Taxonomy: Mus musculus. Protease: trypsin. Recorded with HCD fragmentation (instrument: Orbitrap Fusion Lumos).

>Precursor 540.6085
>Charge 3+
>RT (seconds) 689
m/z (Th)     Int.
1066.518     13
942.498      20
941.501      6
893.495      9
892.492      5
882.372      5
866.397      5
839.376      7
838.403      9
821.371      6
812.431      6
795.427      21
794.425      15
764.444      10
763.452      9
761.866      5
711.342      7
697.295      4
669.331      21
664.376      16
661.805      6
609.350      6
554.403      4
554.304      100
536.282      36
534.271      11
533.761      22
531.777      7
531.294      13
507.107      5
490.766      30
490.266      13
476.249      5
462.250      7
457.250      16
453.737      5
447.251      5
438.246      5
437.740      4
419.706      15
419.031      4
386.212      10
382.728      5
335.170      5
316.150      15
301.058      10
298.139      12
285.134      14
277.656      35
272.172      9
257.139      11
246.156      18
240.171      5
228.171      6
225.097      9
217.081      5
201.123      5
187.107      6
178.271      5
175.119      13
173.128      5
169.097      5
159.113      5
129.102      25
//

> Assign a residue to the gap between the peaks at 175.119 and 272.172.
Gap of 97.053 observed, consistent with residue mass 97.053 for proline (P).

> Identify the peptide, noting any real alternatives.
VKEHQESLDPANPR (99%)

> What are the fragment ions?
m/z 175.119: y1
m/z 228.171: b2
m/z 272.172: y2
m/z 277.656: y5^2
m/z 335.170: y6^2
m/z 386.212: y3
m/z 419.706: b7^2
m/z 457.250: y4
m/z 476.249: b8^2
m/z 533.761: b9^2
m/z 554.304: y5
m/z 669.331: y6
m/z 821.371: b7-17
m/z 838.403: b7
m/z 1066.518: b9
Probably mixed in: VSEVKPTYR [z=2] - b2 187.107, b3 316.150, y4 536.282, y5 664.376, y7 892.492